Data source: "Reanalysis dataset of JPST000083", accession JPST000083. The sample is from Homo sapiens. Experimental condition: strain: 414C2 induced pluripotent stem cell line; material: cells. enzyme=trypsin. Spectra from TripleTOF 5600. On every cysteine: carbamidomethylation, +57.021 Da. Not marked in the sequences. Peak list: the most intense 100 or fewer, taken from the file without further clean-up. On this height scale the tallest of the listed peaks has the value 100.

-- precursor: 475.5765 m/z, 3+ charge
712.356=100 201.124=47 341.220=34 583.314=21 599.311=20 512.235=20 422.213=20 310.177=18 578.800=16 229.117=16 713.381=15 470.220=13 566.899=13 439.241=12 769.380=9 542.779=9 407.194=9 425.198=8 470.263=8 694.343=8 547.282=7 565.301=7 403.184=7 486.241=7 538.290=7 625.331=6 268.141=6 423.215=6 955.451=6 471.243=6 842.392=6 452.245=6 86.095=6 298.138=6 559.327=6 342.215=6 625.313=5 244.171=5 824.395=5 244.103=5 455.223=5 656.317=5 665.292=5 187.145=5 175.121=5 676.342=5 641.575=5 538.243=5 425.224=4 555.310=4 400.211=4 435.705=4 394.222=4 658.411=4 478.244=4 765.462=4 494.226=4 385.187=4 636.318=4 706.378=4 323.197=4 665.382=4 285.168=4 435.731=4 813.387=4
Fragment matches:
b6	712.356
y3	341.220
b5	583.314
b4	470.220
b7	769.380
y9++	542.779
y4	470.263
b6-H2O	694.343
b5-H2O	565.301
int(IEGW)	486.241
b8	955.451
y7	842.392
y4-H2O	452.245
Imm-L/I	86.095
y2	244.171
y7-H2O	824.395
y8++	478.244
b7++	385.187
Peptide matches: {"KPDEIEGWEPPK": "probable, 90%"}
Formula: C65H97N15O21 | Matched intensity: 40% | Cleavages seen: 8 of 11 | Precursor neutral mass: 1423.708 Da | Order not shown by the fragments: K1-D3, P11-K12